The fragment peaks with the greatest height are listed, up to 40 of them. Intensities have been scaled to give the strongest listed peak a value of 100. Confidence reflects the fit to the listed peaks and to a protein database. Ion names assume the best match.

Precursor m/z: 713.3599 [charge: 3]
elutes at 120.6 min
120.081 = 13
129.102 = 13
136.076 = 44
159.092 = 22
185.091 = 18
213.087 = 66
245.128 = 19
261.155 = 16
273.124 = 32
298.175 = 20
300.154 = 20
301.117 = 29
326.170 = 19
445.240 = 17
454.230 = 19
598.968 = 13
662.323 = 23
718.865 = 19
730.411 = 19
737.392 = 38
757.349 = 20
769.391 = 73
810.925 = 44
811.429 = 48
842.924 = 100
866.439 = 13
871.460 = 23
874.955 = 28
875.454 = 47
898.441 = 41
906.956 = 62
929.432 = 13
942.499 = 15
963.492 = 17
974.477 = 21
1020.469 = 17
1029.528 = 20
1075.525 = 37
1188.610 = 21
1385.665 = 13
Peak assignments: 1020.469 [y8]; 662.323 [y10^2]; 718.865 [y11^2]; 769.391 [y12^2]; 842.924 [y13^2]; 906.956 [y14^2]; 963.492 [y15^2]; 213.087 [b2]; 326.170 [b3]; 454.230 [b4]; 737.392 [y12-64^2]; 810.925 [y13-64^2]; 874.955 [y14-64^2]; 898.441 [y14-17^2]; 185.091 [a2]; 298.175 [a3]; 245.128 [int. PF]; 120.081 [Imm-F]; 159.092 [Imm-W]; 811.429 [y13-64^2+i]; 875.454 [y14-64^2+i]
Ranking:
1) [+26.0157]-EGLQFTLFRPFNWM[+15.9949]GPR - tentative, 40%
Measured neutral mass: 2137.058 Da

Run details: Proteins were digested with trypsin. Recorded on Orbitrap Fusion Lumos.